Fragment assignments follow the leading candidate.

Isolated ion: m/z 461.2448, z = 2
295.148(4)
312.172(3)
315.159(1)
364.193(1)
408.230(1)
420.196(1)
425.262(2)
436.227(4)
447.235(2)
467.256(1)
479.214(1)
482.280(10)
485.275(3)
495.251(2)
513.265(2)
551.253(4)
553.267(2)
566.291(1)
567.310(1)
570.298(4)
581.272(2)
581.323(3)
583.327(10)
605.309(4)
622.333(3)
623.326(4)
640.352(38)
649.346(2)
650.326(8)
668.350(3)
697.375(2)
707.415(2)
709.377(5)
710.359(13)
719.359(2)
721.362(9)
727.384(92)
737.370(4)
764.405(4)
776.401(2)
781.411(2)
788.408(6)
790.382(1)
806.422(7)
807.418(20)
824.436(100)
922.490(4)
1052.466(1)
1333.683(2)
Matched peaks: 295.148 -> y2-17; 312.172 -> y2; 364.193 -> y7^2; 408.230 -> y3-17; 425.262 -> y3; 482.280 -> y4; 513.265 -> internal PSGTGL; 583.327 -> y5; 622.333 -> y6-18; 623.326 -> y6-17; 640.352 -> y6; 709.377 -> y7-18; 710.359 -> y7-17; 727.384 -> y7; 806.422 -> y8-18; 807.418 -> y8-17; 824.436 -> y8
Match: PPSGTGLHR
Confidence: 0.99
Molecular formula: C39H64N14O12
Monoisotopic mass: 920.4828 Da
Cleavages seen: 7 of 8
Precursor neutral mass: 920.475 Da
Stretches of unproven order: H8-R9

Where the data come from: The sample was prepared from Mus musculus. Experimental condition: material: sperm from caudal epididymis; time: 8 weeks old; multiplexed genotypes: Tmem232 knockout and wild type. Digestion of the proteins employed trypsin. Source instrument: timsTOF Pro. Where isotope peaks gave a fragment's charge, it was converted to its singly charged m/z.